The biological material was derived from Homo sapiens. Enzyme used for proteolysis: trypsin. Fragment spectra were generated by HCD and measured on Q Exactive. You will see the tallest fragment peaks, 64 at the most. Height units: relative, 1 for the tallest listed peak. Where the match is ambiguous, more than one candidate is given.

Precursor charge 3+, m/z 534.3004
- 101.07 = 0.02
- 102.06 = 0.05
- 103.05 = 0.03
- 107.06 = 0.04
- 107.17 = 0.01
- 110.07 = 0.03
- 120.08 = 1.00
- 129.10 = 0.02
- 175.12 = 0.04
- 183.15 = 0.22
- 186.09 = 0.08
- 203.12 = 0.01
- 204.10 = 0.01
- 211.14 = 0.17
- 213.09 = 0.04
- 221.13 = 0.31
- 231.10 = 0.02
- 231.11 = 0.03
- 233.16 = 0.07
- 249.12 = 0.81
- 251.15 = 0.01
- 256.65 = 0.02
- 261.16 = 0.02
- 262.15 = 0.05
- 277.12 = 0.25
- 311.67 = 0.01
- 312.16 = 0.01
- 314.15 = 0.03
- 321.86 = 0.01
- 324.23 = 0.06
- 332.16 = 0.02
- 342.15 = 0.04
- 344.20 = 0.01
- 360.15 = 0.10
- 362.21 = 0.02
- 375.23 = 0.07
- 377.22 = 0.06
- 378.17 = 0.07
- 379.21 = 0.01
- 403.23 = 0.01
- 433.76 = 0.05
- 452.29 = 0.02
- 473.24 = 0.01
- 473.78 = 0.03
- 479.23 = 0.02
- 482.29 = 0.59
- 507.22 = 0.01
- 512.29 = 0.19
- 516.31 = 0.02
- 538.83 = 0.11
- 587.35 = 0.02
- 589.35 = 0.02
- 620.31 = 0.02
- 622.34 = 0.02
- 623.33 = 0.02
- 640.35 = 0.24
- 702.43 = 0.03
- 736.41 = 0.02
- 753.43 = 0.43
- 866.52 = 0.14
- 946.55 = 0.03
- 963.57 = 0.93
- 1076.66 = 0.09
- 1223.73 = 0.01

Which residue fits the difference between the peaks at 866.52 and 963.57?
The peaks are 97.05 apart, matching proline (P) with residue mass 97.05.

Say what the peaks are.
y1 175.12, y2 262.15, y3 375.23, y4 512.29, y4²⁺ 256.65, y5 640.35, y6 753.43, y6²⁺ 377.22, y7 866.52, y7²⁺ 433.76, y8 963.57, y8²⁺ 482.29, y9 1076.66, y9²⁺ 538.83, y10 1223.73, b2 277.12, b3 378.17, y5-H2O 622.34, y5-NH3 623.33, y5-H2O²⁺ 311.67, y5-NH3²⁺ 312.16, y6-NH3 736.41, y8-NH3 946.55, y8-NH3²⁺ 473.78, b3-H2O 360.15, b4-H2O 507.22, b5-H2O 620.31, a2 249.12, internal LP-CO 183.15, internal LP 211.14, internal ET-H2O 213.09, internal ET 231.10, internal FL-CO 233.16, internal HI 251.15, internal FL 261.16, internal LPI 324.23, internal TFL-H2O 344.20, internal TFL 362.21, internal LQH 379.21, internal PILQ 452.29, internal PILQH 589.35, internal PILQHI 702.43, Q immonium 101.07, E immonium 102.06, H immonium 110.07, F immonium 120.08

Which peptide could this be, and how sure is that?
  FETFLPILQHISR (0.99)

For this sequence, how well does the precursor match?
Calculated m/z 534.2997 implies an error of +1.3 ppm.

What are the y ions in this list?
y1, y2, y3, y4, y5, y6, y7, y8, y9 and y10.

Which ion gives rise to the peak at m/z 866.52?
The ion observed at m/z 866.52 is y7. It represents the last 7 residues (ILQHISR), charge 1+.

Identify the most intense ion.
The ion F immonium gives the peak at m/z 120.08; it corresponds to the immonium ion of phenylalanine.